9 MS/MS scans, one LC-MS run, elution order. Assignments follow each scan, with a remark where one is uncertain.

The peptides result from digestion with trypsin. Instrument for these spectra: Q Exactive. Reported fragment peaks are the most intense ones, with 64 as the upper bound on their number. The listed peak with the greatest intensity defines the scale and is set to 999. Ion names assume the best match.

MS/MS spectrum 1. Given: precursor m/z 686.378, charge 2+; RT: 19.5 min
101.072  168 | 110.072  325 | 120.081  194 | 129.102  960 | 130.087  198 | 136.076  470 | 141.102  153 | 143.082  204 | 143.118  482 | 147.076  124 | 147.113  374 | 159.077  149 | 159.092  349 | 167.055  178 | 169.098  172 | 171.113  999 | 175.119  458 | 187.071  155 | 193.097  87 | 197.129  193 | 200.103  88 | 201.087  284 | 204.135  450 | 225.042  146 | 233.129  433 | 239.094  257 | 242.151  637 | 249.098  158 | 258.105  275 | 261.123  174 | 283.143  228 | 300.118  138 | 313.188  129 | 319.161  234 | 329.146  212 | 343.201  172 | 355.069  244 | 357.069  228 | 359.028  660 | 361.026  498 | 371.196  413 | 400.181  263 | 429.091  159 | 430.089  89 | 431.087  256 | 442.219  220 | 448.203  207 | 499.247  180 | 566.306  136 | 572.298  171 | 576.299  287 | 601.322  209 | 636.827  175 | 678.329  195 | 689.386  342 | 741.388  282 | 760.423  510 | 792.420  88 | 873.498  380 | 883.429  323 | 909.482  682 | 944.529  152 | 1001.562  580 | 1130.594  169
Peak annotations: 147.113 y1, 204.135 y2, 319.161 y3, 448.203 y4, 576.299 y5, 689.386 y6, 760.423 y7, 873.498 y8, 944.529 y9, 1001.562 y10, 1130.594 y11, 601.322 y12(2+), 171.113 b2, 242.151 b3, 371.196 b4, 499.247 b6, 129.102 y1-H2O, 130.087 y1-NH3, 143.118 a2, 313.188 int GAIA, 329.146 int AAEG
Best hit: VAAEGAIALKEDGK
Probability correct: 99%
Close rivals: none

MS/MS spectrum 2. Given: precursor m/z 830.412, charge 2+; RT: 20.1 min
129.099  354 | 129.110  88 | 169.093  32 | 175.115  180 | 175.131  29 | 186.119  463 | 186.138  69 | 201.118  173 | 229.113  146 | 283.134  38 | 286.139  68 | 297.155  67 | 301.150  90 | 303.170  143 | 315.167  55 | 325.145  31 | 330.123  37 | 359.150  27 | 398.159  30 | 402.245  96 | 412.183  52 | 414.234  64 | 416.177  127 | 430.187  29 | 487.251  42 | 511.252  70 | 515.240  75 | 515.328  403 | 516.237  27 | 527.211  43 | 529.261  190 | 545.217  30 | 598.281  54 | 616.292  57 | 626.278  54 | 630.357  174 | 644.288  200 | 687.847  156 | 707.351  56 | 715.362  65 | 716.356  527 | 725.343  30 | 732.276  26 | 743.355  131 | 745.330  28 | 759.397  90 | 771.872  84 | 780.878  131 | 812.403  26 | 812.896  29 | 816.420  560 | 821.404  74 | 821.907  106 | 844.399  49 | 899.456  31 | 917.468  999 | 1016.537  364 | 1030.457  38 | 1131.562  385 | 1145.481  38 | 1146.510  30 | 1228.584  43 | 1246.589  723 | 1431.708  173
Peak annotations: nothing assigned
Best hit: no reliable match

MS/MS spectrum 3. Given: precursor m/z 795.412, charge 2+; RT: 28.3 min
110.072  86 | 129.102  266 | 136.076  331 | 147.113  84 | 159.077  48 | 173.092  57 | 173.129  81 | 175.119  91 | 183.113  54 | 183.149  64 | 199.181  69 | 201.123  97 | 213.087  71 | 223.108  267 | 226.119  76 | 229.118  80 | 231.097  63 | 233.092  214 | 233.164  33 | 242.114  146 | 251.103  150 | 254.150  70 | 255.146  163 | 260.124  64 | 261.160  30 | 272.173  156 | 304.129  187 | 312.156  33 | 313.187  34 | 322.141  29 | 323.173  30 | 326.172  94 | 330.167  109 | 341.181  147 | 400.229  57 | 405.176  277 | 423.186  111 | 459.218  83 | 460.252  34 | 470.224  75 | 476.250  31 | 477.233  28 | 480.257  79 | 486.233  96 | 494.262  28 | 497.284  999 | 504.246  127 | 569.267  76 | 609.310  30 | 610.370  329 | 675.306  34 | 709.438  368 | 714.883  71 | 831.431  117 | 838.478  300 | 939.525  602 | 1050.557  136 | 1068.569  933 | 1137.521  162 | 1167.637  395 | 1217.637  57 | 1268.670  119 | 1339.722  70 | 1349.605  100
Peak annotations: nothing assigned
Best hit: not identified

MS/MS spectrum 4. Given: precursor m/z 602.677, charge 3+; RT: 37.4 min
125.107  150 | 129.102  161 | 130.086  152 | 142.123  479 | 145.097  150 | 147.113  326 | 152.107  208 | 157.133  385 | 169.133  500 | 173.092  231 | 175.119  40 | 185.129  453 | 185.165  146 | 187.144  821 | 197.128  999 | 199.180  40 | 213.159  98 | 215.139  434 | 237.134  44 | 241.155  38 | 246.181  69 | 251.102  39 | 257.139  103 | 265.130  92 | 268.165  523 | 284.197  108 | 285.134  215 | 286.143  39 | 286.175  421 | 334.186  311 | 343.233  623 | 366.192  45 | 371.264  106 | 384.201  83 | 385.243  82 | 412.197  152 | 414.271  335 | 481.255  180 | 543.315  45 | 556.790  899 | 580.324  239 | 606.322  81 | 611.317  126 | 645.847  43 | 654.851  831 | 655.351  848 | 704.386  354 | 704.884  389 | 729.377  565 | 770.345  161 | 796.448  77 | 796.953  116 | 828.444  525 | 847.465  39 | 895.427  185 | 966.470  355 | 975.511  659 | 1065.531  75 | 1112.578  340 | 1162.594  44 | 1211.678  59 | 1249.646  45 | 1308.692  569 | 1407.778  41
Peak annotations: nothing assigned
Best hit: no reliable match

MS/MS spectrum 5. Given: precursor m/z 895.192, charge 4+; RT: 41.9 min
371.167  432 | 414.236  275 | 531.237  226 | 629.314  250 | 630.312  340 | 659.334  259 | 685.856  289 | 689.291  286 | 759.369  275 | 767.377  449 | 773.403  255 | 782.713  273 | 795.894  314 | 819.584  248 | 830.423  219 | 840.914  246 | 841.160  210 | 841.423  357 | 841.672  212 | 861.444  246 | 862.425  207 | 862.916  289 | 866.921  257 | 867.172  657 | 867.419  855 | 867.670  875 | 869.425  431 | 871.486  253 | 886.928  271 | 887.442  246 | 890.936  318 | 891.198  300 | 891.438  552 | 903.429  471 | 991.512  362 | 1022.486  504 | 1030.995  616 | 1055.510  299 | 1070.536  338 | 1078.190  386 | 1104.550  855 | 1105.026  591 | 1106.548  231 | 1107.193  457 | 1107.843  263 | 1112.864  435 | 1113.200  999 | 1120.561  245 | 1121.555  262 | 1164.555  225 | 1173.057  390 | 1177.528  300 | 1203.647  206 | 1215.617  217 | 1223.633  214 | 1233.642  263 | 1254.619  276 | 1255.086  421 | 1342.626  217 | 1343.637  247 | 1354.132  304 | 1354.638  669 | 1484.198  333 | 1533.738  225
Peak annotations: 371.167 y3, 689.291 y7, 1177.528 y11, 1533.738 y14, 767.377 y14(2+), 1030.995 y20(2+), 1173.057 y22(2+), 1354.132 y25(2+), 1055.510 y30(3+), 1112.864 y32(3+), 866.921 y33(4+), 414.236 b4, 659.334 b7, 871.486 b9, 1233.642 b12, 685.856 b13(2+), 887.442 b17(2+), 1022.486 y20-NH3(2+), 1164.555 y22-NH3(2+), 1215.617 b12-H2O, 890.936 prec-NH3(4+), 867.172 y33(4+) 13C, 867.419 y33(4+) 13C2, 867.670 y33(4+) 13C3, 1113.200 y32(3+) 13C, 1354.638 y25(2+) 13C
Best hit: IKGDTGSLVAQYHFGQAGVDSLRPYVEGGFGHQS
Probability correct: 90%
Close rivals: none

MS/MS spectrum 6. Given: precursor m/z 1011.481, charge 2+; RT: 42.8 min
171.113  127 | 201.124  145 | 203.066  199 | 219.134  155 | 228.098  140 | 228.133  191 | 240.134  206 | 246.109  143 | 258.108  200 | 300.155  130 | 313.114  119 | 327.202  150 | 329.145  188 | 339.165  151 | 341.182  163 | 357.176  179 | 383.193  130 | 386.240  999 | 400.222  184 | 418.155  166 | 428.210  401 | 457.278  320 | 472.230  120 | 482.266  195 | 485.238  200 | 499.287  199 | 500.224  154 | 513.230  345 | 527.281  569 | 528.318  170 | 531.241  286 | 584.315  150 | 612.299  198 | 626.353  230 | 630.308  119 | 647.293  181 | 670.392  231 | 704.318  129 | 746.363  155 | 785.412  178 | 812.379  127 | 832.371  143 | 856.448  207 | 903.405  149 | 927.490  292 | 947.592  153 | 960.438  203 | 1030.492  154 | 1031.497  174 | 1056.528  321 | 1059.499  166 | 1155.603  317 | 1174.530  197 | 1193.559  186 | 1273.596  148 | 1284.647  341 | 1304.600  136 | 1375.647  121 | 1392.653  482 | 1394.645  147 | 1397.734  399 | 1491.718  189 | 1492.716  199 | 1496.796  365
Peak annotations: 219.134 y2, 746.363 y8, 1030.492 y10, 1193.559 y11, 1392.653 y13, 1491.718 y14, 418.155 b5, 531.241 b6, 630.308 b7, 201.124 y2-H2O, 1304.600 y12-NH3, 313.114 b4-H2O, 513.230 b6-H2O, 612.299 b7-H2O, 812.379 b9-NH3, 246.109 a3, 228.133 int AGV, 500.224 int AQYH, 1031.497 y10 13C, 1492.716 y14 13C
Best hit: GDTGSLVAQYHFGQAGVDSL
Probability correct: 90%
Close rivals: none

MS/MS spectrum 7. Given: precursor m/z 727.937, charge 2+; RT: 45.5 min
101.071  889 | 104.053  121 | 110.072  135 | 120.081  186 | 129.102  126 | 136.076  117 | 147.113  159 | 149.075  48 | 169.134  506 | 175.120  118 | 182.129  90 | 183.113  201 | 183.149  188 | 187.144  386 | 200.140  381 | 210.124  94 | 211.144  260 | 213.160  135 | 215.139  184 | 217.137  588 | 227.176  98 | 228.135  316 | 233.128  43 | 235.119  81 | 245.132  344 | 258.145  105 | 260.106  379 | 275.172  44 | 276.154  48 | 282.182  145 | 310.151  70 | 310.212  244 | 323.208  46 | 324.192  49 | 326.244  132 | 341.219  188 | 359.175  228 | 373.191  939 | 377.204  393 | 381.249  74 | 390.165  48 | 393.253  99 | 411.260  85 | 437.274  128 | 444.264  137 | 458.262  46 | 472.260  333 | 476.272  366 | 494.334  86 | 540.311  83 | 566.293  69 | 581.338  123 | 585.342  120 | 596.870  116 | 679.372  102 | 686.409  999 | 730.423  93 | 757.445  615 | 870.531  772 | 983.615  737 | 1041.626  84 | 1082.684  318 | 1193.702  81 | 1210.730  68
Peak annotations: nothing assigned
Best hit: none found

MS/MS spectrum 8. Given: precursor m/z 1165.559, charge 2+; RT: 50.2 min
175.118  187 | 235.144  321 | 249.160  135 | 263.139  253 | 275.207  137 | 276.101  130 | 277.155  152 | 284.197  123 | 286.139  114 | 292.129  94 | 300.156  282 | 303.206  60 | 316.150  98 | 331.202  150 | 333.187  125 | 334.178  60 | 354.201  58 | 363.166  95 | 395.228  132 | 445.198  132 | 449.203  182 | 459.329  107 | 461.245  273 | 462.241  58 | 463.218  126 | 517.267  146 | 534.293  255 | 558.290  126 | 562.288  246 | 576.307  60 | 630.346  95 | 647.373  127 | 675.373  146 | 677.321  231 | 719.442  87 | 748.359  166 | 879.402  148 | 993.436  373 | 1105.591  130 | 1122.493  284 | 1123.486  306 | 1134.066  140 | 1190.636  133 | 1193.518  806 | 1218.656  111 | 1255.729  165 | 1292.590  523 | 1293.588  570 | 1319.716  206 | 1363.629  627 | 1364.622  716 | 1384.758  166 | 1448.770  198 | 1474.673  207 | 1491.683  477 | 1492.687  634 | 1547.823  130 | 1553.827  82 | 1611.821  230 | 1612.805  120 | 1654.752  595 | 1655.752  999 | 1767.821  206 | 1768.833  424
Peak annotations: 175.118 y1, 333.187 y3, 461.245 y4, 677.321 y6, 748.359 y7, 879.402 y8, 993.436 y9, 1122.493 y10, 1193.518 y11, 1292.590 y12, 1363.629 y13, 1491.683 y14, 1654.752 y15, 1767.821 y16, 263.139 b2, 449.203 b4, 562.288 b5, 675.373 b6, 1474.673 y14-NH3, 235.144 a2, 534.293 a5, 647.373 a6, 249.160 int LY-CO, 277.155 int LY, 284.197 int GLL, 286.139 int VEG, 292.129 int YQ, 300.156 int EGL, 363.166 int YQA, 1293.588 y12 13C, 1364.622 y13 13C, 1492.687 y14 13C, 1655.752 y15 13C, 1768.833 y16 13C
Best hit: YVEGLLYQAVAENMASEQSAR via the M+1 peak
Probability correct: 99%
Close rivals: none

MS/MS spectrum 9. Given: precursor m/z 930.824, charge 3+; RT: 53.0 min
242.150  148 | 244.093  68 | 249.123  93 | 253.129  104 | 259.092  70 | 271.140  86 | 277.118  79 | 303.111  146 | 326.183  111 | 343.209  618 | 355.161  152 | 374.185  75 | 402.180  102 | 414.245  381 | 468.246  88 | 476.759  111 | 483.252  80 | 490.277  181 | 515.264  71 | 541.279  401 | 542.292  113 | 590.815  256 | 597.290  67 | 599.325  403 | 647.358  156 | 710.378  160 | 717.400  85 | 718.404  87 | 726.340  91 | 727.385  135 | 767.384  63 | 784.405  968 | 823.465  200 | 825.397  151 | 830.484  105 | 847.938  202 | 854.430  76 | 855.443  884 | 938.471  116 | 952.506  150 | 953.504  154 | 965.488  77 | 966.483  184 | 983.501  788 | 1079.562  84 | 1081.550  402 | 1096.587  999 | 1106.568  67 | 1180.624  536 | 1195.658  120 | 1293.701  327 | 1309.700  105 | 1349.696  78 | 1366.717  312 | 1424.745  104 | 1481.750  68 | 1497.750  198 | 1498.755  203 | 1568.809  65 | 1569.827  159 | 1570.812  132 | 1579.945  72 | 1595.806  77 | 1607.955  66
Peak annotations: nothing assigned
Best hit: no peptide assigned